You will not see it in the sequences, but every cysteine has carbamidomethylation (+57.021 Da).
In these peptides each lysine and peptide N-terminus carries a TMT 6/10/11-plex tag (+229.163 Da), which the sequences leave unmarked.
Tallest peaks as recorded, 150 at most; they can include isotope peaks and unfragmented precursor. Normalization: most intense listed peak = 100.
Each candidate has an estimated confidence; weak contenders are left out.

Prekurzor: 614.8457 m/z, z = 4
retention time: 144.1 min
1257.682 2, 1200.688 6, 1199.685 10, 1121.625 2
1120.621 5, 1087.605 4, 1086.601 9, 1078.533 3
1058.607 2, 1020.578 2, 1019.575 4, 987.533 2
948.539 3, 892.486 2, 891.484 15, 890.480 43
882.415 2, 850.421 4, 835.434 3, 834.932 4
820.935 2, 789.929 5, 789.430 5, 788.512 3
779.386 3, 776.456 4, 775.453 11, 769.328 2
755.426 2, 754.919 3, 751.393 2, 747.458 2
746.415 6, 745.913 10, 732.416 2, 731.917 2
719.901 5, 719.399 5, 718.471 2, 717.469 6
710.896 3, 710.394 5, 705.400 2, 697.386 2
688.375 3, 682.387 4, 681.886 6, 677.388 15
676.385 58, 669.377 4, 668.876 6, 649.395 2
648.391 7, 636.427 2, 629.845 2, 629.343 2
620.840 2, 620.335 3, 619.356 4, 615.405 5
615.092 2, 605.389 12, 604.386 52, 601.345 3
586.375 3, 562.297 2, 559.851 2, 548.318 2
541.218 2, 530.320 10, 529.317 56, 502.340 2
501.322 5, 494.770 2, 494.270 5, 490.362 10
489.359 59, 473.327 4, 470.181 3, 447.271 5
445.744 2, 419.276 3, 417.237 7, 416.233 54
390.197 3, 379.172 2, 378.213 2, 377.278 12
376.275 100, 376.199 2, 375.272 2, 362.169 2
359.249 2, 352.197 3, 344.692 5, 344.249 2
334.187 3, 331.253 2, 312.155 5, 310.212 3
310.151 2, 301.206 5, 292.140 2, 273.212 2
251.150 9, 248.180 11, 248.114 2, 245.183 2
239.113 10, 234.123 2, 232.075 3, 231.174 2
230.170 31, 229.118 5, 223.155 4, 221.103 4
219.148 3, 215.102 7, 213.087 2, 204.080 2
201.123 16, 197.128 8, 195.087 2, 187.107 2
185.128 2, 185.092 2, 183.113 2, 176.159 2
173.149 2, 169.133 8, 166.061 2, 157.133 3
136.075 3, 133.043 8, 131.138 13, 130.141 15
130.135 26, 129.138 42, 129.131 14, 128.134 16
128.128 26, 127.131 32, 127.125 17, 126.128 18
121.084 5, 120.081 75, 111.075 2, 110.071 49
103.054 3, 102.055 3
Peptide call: ADIFVDPVLHTACALDIK (confident)
Molecular formula: C106[13C]8H184N24[15N]2O31S
Calculated monoisotopic mass: 2455.3551 Da
Intensity explained: 89%
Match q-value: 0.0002
Organism: Mus musculus
Precursor neutral mass: 2455.354 Da
Explained peaks: imm H at 110.07, imm H isotope at 111.08, imm F at 120.08, imm F isotope at 121.08, reporter at 126.13, reporter at 127.13, reporter at 127.13, reporter at 128.13, reporter at 128.13, reporter at 129.13, reporter at 129.14, reporter at 130.14, reporter at 130.14, reporter at 131.14, imm C(cam) at 133.04, internal AL-CO at 157.13, internal PV-CO at 169.13, internal DP-CO at 185.09, internal AL at 185.13, internal VD-CO at 187.11, internal PV at 197.13, internal DI-CO at 201.12, internal AC-CO at 204.08, internal DP at 213.09, internal VD at 215.10, internal HT-H2O at 221.10, internal LH-CO at 223.16, internal DI at 229.12, cleaved tag at 230.17, cleaved tag isotope at 231.17, internal AC at 232.08, internal HT at 239.11, y2^2+ at 245.18, internal LH at 251.15, a1 at 273.21, internal HTA-H2O at 292.14, b1 at 301.21, internal HTA at 310.15, internal PVL at 310.21, internal VDP at 312.16, internal LHT-H2O at 334.19, internal LHT at 352.20, y1-NH3 at 359.25, internal FVD at 362.17, y1 at 376.28, y1 isotope at 377.28, b2 at 416.23, b2 isotope at 417.24, internal PVLH at 447.27, internal HTAC at 470.18, y2 at 489.36, y2 isotope at 490.36, a3 at 501.32, b3 at 529.32, b3 isotope at 530.32, internal PVLHT at 548.32, y3-H2O at 586.38, y3 at 604.39, y3 isotope at 605.39, internal PVLHTA at 619.36, y9-H2O^2+ at 620.34, y9-H2O^2+ isotope at 620.84, y9^2+ at 629.34, y9^2+ isotope at 629.85, a4 at 648.39, a4 isotope at 649.40, b10^2+ at 668.88, b10^2+ isotope at 669.38, b4 at 676.39, b4 isotope at 677.39, b11-H2O^2+ at 710.39, b11-H2O^2+ isotope at 710.90, y4 at 717.47, y4 isotope at 718.47, b11^2+ at 719.40, b11^2+ isotope at 719.90, b12-H2O^2+ at 745.91, b12-H2O^2+ isotope at 746.42, a5 at 747.46, b12^2+ at 754.92, b12^2+ isotope at 755.43, b5 at 775.45, b5 isotope at 776.46, y5 at 788.51, b13^2+ at 834.93, b13^2+ isotope at 835.43, b6 at 890.48, b6 isotope at 891.48, b6 2nd isotope at 892.49, y6 at 948.54, b7 at 987.53, y7 at 1019.58, y7 isotope at 1020.58, a8 at 1058.61, b8 at 1086.60, b8 isotope at 1087.61, y8 at 1120.62, y8 isotope at 1121.63, b9 at 1199.69, b9 isotope at 1200.69, y9 at 1257.68

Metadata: The sample was prepared from Mus musculus. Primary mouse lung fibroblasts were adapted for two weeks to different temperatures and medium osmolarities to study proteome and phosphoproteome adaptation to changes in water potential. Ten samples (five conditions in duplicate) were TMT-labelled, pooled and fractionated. Recorded for this sample: material: primary lung fibroblasts; tmt channels: control, hypoosmotic, hyperosmotic, low temperature, high temperature (duplicates) mixed in one run. Digestion enzyme: trypsin. Fragmentation was carried out by HCD, with Q Exactive as the instrument.